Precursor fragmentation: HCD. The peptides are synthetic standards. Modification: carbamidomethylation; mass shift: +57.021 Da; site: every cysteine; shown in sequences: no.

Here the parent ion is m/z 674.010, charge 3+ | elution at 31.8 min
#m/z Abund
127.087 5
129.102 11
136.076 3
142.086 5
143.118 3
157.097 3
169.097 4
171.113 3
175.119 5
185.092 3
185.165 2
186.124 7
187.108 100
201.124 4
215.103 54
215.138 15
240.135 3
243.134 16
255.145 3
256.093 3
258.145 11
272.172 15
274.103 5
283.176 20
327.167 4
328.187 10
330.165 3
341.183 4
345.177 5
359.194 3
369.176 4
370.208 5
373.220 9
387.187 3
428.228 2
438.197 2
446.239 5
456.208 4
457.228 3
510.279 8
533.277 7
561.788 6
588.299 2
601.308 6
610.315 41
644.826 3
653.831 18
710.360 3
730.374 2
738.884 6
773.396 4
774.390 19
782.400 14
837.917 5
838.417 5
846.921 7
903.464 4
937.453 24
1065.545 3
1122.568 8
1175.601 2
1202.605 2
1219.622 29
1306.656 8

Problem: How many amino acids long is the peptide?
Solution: 18 amino acid residues.

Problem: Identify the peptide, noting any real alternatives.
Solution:
1. DVLESGLSPGKYYTHTPR	0.99

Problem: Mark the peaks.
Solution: a2 at 187.108, b2 at 215.103, y10(2+) at 610.315, y10 at 1219.622, y7 at 937.453, internal PGK at 283.176, y6 at 774.390, y11(2+) at 653.831, internal LE at 243.134, internal LE-CO at 215.138, y2 at 272.172, y14(2+) at 782.400, internal SGL at 258.145, b3 at 328.187, y3 at 373.220, y9 at 1122.568, y4 at 510.279, y11 at 1306.656, y8(2+) at 533.277, internal GK at 186.124, y15(2+) at 846.921, y10-H2O(2+) at 601.308, y9(2+) at 561.788, y13(2+) at 738.884, y15-H2O(2+)+i at 838.417, internal ESG at 274.103, internal SGLS at 345.177, internal SPGK at 370.208, internal PGKY at 446.239, y1 at 175.119, y15-H2O(2+) at 837.917, y16(2+) at 903.464, y14-H2O(2+) at 773.396, internal LS at 201.124, internal LESG at 387.187, y11-H2O(2+) at 644.826, y8 at 1065.545, y2-NH3 at 255.145, internal ESG-H2O at 256.093, internal SGL-H2O at 240.135, internal GL at 171.113, internal SP-CO at 157.097, internal GL-CO at 143.118, immonium Y at 136.076, internal SP at 185.092, b4 at 457.228, internal LES at 330.165, y13-NH3(2+) at 730.374, y10-NH3 at 1202.605

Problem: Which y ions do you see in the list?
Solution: y1, y2, y3, y4, y6, y7, y8, y9, y10, y11, y13, y14, y15 and y16.

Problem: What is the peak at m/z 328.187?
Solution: It is b3 at m/z 328.187: the first 3 residues (DVL), charge 1+.

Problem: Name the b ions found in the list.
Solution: b2, b3 and b4.